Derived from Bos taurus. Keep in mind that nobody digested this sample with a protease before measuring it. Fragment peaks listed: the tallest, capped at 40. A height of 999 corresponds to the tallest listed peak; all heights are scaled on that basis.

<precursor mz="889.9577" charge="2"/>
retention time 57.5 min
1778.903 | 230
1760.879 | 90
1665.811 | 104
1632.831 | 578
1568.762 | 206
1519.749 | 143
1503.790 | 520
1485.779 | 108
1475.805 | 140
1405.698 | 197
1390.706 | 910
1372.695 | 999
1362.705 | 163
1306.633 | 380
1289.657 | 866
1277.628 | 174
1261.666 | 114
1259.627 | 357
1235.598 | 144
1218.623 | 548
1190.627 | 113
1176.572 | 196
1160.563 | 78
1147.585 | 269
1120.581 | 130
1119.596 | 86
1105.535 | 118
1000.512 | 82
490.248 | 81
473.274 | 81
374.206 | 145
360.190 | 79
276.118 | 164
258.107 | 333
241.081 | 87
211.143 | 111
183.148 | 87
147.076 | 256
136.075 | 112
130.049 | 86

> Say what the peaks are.
mz,ion
1372.695,b(13)-H2O
1390.706,b(13)
1289.657,b(12)
1632.831,b(15)
1218.623,b(11)
1503.790,b(14)
1306.633,y(12)
258.107,y(2)-H2O
1147.585,b(10)
147.076,y(1)
1778.903,parent
1568.762,y(14)
1405.698,y(13)
276.118,y(2)
1362.705,a(13)
374.206,b(3)
1235.598,y(11)
1261.666,a(12)
1190.627,a(11)
136.075,imm. Y
211.143,b(2)
1485.779,b(14)-H2O
1665.811,y(15)
183.148,a(2)
130.049,y(1)-NH3
1119.596,a(10)
1000.512,b(9)
490.248,y(4)
473.274,b(4)
360.190,internal PYV

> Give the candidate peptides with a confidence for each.
LPYVADRQGFAATLEQ
Chance of being right: 0.99

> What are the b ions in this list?
b2, b3, b4, b9, b10, b11, b12, b13, b14 and b15.

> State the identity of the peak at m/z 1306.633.
The ion y(12) accounts for m/z 1306.633: the last 12 residues (ADRQGFAATLEQ), charge 1+.